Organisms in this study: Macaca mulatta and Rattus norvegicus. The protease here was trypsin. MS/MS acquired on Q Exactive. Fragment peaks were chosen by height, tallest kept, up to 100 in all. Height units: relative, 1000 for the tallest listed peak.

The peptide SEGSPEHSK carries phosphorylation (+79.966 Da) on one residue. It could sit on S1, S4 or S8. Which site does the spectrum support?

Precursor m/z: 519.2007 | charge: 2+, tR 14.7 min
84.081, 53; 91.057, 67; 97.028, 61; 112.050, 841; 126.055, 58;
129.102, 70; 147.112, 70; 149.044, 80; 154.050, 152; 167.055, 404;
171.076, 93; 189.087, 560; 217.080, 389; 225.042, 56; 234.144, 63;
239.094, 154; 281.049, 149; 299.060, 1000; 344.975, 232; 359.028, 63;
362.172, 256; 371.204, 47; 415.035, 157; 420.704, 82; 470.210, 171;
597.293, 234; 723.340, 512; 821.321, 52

Fits S4, not S1: b2 at 217.080 and y7 at 821.321. On the basis of y2 at 234.144, y3 at 371.204 and y5 at 597.293, the site that fits is S4, not S8. SEGS(+79.97)PEHSK, with S4 as the site.

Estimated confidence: almost certain, 99%
What each peak is: 84.081 = imm. K-NH3; 129.102 = y1-H2O; 147.112 = y1; 189.087 = a2; 217.080 = b2; 234.144 = y2; 362.172 = y7-H3PO4^2; 371.204 = y3; 470.210 = parent-H3PO4^2; 597.293 = y5; 723.340 = y7-H3PO4; 821.321 = y7